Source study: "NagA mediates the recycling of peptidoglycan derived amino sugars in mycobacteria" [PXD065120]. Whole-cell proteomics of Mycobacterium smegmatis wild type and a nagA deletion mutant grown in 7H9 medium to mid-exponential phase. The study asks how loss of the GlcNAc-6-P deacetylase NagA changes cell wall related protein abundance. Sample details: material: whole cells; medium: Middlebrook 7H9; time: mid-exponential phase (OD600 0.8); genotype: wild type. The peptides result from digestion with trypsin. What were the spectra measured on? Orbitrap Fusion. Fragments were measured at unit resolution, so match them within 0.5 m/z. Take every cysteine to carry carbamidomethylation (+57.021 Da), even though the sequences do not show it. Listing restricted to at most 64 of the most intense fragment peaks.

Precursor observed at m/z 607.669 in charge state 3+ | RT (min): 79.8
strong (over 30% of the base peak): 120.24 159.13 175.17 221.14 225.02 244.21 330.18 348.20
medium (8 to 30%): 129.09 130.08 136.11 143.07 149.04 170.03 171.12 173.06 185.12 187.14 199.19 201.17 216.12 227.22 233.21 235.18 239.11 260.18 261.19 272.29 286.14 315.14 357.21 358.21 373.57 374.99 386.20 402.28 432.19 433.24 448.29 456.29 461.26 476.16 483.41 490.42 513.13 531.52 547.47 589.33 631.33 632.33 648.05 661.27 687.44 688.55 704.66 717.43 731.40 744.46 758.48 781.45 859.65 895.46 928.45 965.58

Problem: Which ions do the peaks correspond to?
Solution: 175.17 = y1 | 402.28 = y3 | 687.44 = y5 | 758.48 = y6 | 895.46 = y7 | 448.29 = y7 2+ | 648.05 = y12 2+ | 704.66 = y13 2+ | 171.12 = b2 | 286.14 = y2-NH3 | 159.13 = W immonium

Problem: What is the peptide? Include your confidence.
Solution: VAGWLAGTGLHAWVVQR - near certain